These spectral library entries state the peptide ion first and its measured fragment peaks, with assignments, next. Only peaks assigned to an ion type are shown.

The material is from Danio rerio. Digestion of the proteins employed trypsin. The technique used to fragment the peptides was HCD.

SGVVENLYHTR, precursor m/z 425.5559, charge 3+
136.076 ... 22 Y immonium; 145.061 ... 38 b2;
157.098 ... 13 int. GV; 171.150 ... 33 int. VV-CO;
175.119 ... 27 y1; 199.145 ... 11 int. VV;
201.124 ... 49 int. VE-CO; 207.117 ... 8 y3^2;
226.083 ... 13 int. EN-H2O; 229.119 ... 36 int. VE;
244.094 ... 17 int. EN; 244.130 ... 26 b3;
276.167 ... 29 y2; 301.130 ... 7 int. YH;
343.162 ... 27 int. VEN; 345.190 ... 8 y5^2;
396.200 ... 8 y3-NH3; 402.213 ... 18 y6^2;
413.227 ... 62 y3; 457.729 ... 34 y7-H2O^2;
466.734 ... 22 y7^2; 516.268 ... 23 y8^2;
576.290 ... 100 y4; 689.375 ... 46 y5;
786.392 ... 11 y6-NH3; 803.418 ... 92 y6;
914.449 ... 9 y7-H2O; 915.437 ... 13 y7-NH3;
932.461 ... 72 y7; 1031.530 ... 14 y8
Confidence in the match: 99%

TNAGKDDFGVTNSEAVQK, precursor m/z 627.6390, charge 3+
216.099 ... 81 b2; 257.162 ... 25 y2-H2O;
258.145 ... 43 y2-NH3; 275.172 ... 41 y2;
374.241 ... 30 y3; 445.278 ... 38 y4;
574.322 ... 18 y5; 661.353 ... 70 y6;
758.374 ... 23 y7-NH3; 775.397 ... 55 y7;
859.417 ... 23 y8-NH3; 876.444 ... 100 y8;
889.373 ... 28 b9-NH3; 906.397 ... 65 b9;
1005.464 ... 18 b10
Confidence in the match: 99%